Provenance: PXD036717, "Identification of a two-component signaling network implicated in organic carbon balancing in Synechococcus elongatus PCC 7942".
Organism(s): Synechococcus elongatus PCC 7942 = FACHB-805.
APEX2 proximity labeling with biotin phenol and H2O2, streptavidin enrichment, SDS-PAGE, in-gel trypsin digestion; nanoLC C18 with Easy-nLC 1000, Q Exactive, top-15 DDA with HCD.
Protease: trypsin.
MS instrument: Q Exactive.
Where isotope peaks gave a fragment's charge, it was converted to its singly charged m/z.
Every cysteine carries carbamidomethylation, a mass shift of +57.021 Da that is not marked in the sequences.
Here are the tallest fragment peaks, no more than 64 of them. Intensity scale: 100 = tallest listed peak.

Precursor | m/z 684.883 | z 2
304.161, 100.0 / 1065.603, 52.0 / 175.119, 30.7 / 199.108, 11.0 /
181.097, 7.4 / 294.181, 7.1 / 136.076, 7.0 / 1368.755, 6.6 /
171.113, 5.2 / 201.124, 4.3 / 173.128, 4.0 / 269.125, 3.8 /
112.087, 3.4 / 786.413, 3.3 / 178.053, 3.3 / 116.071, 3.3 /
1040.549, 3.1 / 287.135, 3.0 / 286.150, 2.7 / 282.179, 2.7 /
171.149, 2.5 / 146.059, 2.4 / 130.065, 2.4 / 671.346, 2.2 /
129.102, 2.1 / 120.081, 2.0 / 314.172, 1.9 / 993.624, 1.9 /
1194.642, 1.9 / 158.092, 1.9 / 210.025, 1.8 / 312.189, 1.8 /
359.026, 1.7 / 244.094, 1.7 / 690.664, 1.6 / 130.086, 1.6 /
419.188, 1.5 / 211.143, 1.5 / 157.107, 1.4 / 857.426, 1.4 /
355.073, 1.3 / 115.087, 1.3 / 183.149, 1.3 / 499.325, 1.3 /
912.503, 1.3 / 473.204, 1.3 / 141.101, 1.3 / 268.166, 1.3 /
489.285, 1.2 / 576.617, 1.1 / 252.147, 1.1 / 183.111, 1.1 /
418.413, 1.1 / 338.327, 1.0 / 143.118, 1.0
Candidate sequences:
- PTIQQLIRDER | high, 98%
Formula: C58H101N19O19 | Calculated mass: 1367.7521 Da | Intensity explained: 76% | Bond coverage: 5 of 10 | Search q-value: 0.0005 | Protein match: Small ribosomal subunit protein uS12 (rpsL, P63200) | Residues: 2-12 | Protein's organism: Synechococcus elongatus | Order not shown by the fragments: P1-T2, Q4-R8
Ions assigned:
304.161: y_2
1065.603: b_9
175.119: y_1
199.108: b_2
181.097: b_2-H2O
294.181: b_3-H2O
1368.755: p
171.113: a_2
112.087: immonium R-NH3
1040.549: y_8-NH3
287.135: y_2-NH3
286.150: y_2-H2O
671.346: y_5-NH3
1194.642: b_10
158.092: y_1-NH3
312.189: b_3
419.188: y_3
157.107: y_1-H2O